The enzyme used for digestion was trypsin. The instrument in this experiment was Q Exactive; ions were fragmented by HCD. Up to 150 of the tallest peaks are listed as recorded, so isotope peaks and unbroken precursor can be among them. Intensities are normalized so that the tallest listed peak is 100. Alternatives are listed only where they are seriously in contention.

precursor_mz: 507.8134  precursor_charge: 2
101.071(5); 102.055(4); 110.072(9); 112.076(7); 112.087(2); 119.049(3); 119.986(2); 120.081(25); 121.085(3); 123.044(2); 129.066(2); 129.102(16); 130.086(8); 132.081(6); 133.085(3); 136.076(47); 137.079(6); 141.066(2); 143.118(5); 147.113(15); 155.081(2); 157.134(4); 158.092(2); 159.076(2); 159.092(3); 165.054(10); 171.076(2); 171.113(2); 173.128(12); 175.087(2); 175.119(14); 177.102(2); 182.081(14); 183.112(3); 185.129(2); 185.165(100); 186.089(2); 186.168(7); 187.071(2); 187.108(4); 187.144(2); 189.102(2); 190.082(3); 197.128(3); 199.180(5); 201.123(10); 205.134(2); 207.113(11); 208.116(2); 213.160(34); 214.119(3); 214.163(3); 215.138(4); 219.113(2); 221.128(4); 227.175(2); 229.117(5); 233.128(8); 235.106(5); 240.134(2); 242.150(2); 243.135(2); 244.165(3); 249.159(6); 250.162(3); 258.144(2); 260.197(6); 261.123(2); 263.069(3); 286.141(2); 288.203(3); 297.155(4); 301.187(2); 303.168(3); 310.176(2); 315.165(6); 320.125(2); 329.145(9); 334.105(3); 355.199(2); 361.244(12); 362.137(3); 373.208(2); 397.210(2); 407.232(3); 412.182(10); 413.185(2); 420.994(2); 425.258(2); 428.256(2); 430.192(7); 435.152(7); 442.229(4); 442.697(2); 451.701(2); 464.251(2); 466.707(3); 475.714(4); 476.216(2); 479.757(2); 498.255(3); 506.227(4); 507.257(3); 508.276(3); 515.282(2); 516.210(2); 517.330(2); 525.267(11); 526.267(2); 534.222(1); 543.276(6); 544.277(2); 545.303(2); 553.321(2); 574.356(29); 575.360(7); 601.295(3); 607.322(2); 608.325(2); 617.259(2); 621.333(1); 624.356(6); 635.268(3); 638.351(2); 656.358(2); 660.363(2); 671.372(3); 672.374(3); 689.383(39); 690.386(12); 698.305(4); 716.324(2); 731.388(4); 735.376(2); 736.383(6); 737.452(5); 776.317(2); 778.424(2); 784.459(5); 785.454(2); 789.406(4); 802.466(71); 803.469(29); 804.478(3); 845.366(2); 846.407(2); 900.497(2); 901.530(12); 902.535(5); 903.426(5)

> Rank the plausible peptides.
1. VLLDGKEIK: secure, 99%

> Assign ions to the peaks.
- imm E, 102.055
- y1-H2O, 129.102
- y1-NH3, 130.086
- y1, 147.113
- a2, 185.165
- a2 M+1, 186.168
- b2, 213.160
- b2 M+1, 214.163
- y2, 260.197
- internal LDG, 286.141
- internal GKE-H2O, 297.155
- internal GKE, 315.165
- internal DGKE, 430.192
- y4, 517.330
- y5, 574.356
- y5 M+1, 575.360
- y6-H2O, 671.372
- y6-H2O M+1, 672.374
- y6, 689.383
- y6 M+1, 690.386
- y7-H2O, 784.459
- y7, 802.466
- y7 M+1, 803.469
- y7 M+2, 804.478

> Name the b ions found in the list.
b2.

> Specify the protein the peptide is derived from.
ATP-dependent translocase ABCB1 (ABCB1, P08183), residues 1094 to 1102.

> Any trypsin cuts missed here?
After K6; 1 in total.

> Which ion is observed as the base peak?
The signal at m/z 185.165 corresponds to a2, namely the first 2 residues (VL), charge 1+, minus CO.